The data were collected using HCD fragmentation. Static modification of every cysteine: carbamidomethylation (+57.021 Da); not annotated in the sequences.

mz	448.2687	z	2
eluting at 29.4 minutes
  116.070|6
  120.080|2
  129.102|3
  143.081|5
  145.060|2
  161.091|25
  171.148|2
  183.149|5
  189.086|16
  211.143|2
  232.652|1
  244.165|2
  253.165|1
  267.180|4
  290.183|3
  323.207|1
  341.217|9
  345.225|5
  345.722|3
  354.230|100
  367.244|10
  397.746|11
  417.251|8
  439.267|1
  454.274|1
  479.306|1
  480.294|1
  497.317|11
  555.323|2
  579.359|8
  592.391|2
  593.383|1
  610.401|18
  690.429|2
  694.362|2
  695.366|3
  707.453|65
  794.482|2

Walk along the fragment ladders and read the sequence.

The neutral mass of the precursor (m/z 448.2687, 2+) is 894.523 Da.

y-ion ladder, read starting at the C-terminus, from H2O plus a proton (19.018):
y2 244.165: +225.147 = possibly K + P (order not shown)
y3 341.217: +97.052 = P
y4 497.317: +156.100 = R
y5 610.401: +113.084 = L/I
y6 707.453: +97.052 = P
y7 794.482: +87.029 = S
The whole peptide (MH+) lies 101.05 above the last y ion, matching T

b series, read from the N-terminus, starting from a proton (1.007):
b2 189.086: +188.079 = possibly G + M, or S + T (order not shown)
b(n) 555.323: +366.237 = an unassigned stretch
Beyond the last b ion, up to the whole peptide (MH+, less water): 322.20 = an unassigned stretch

Partial sequence: TSPLRP<gap 225.147>. L is written for L/I.

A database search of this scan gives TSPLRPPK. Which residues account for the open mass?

PK weighs 225.148, for the gap of 225.147.
The peptide's calculated mass is 894.529 Da.

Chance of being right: 99%
Ion assignments: {"354.230": "y6^2+", "707.453": "y6", "161.091": "a2", "610.401": "y5", "189.086": "b2", "497.317": "y4", "397.746": "y7^2+", "367.244": "internal PLR", "341.217": "y3", "183.149": "internal PL-CO", "129.102": "y1-H2O", "555.323": "b5", "211.143": "internal PL", "794.482": "y7", "244.165": "y2", "690.429": "y6-NH3", "479.306": "y4-H2O", "439.267": "precursor-H2O^2+", "480.294": "y4-NH3", "454.274": "internal SPLR", "323.207": "y3-H2O"}